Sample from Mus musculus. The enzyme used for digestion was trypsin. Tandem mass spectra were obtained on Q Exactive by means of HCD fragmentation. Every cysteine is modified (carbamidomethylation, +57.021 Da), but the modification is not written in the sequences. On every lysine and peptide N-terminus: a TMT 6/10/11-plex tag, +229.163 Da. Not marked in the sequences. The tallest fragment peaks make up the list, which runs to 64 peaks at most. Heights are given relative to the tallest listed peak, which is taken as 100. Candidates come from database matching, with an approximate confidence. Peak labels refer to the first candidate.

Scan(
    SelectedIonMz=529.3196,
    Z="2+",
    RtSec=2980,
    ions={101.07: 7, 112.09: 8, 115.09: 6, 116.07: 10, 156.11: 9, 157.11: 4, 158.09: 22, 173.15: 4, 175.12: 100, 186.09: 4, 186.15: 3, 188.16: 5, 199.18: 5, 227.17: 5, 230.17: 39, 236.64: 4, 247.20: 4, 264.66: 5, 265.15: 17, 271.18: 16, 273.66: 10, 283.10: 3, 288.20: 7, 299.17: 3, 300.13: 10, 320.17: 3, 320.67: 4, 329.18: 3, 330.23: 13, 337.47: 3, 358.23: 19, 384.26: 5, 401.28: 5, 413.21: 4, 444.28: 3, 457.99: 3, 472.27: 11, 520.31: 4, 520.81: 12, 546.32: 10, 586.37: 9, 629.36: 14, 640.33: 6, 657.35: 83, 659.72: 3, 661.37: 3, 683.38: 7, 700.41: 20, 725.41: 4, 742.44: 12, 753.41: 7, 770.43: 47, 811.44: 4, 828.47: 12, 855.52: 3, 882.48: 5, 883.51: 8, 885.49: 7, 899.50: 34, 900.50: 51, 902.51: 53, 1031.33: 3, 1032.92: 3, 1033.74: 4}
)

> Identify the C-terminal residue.
R, arginine.

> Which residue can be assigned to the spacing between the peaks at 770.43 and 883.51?
Gap: 113.08 | Match: leucine or isoleucine (L/I) | Residue mass: 113.08

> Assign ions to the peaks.
175.12 y1; 657.35 b4; 770.43 b5; 230.17 whole tag; 158.09 y1-NH3; 700.41 y6; 358.23 b1; 271.18 y2-NH3; 629.36 a4; 330.23 a1; 742.44 a5; 520.81 prec-NH3++; 472.27 b2; 300.13 internal-NGQ; 586.37 y5; 883.51 b6; 112.09 imm(R-NH3); 288.20 y2; 683.38 y6-NH3; 101.07 imm(Q); 753.41 b5-NH3; 640.33 b4-NH3; 384.26 y3-NH3; 401.28 y3; 199.18 internal-LL-CO; 227.17 internal-LL; 186.09 internal-GQ; 520.31 prec-H2O++; 157.11 y1-H2O; 413.21 internal-NGQL; 444.28 a2; 855.52 a6; 299.17 internal-GQL

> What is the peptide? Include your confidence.
QNGQLLR
Estimated confidence: probable

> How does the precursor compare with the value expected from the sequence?
Error +0.3 ppm vs. calculated m/z 529.3194.

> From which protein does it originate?
PDZ and LIM domain protein 7 (Pdlim7, Q3TJD7), residues 131 to 137.